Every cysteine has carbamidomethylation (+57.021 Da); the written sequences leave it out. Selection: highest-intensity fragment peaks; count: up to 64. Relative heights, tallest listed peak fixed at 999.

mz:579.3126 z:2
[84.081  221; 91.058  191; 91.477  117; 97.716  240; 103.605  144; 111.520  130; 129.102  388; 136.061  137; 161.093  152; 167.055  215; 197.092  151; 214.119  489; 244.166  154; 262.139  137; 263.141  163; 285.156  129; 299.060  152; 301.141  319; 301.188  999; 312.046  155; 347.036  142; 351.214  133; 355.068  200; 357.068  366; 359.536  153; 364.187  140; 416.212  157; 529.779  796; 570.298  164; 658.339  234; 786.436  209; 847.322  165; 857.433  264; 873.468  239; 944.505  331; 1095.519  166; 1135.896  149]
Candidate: VNASKELN(deam)GPK [99%]
Molecular formula: C49H84N14O18 | Calculated monoisotopic mass: 1156.6088 Da | Explained intensity: 54% | Cleavages seen: 8 of 10 | Protein: 6-phosphogluconate dehydrogenase, decarboxylating (gnd, Q931R3) | Residues: 296-306 | Observed mass: 1156.611 Da | Stretches of unproven order: E6-L7, P10-K11
Peak annotations: y2 = 244.166 | y3 = 301.188 | y4 = 416.212 | y6 = 658.339 | y7 = 786.436 | y8 = 873.468 | y9 = 944.505 | y10++ = 529.779 | b2 = 214.119 | b3 = 285.156 | b8 = 857.433 | y1-H2O = 129.102 | b2-NH3 = 197.092 | imm. K-NH3 = 84.081

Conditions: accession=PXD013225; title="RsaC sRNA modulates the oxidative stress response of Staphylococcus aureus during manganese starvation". Biological source: Staphylococcus aureus. The sample: material: cytoplasmic proteins; method: label-free nanoLC-MS/MS. Enzyme used for proteolysis: trypsin.